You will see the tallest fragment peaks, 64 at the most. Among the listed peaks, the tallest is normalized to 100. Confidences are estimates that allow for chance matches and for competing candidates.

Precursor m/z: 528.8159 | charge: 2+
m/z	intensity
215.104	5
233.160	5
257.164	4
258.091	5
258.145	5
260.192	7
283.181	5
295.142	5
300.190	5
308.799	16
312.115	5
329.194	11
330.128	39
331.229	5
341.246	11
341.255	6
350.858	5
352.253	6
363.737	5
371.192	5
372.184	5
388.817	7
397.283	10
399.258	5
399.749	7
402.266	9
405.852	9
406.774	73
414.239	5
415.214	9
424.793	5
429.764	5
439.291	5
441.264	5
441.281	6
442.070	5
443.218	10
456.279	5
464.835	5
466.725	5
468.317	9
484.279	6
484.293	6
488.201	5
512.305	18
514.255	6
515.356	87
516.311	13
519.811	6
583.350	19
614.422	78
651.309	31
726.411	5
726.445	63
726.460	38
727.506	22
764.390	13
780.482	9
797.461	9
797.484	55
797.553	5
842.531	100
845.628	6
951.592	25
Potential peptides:
1) DVDLVLAALK: 0.99
Formula: C48H85N11O15
Bond coverage: 7 of 9
Protein match: Adenylosuccinate lyase (CCNA_02572, A0A0H3CCG5)
Location: 119-128
Cleavage: one end was not made by the enzyme
Stretches of unproven order: D1-V2, L9-K10
Annotated peaks: 260.192 = y2, 331.229 = y3, 402.266 = y4, 515.356 = y5, 614.422 = y6, 727.506 = y7, 842.531 = y8, 215.104 = b2, 330.128 = b3, 443.218 = b4, 726.411 = b7, 312.115 = b3-H2O, 415.214 = a4, 519.811 = p-H2O²⁺

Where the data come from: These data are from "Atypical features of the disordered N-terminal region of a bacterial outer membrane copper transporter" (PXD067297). Taxonomy: Caulobacter vibrioides NA1000. Enzymatic digestion was performed using trypsin. The mass spectrometer was timsTOF Pro.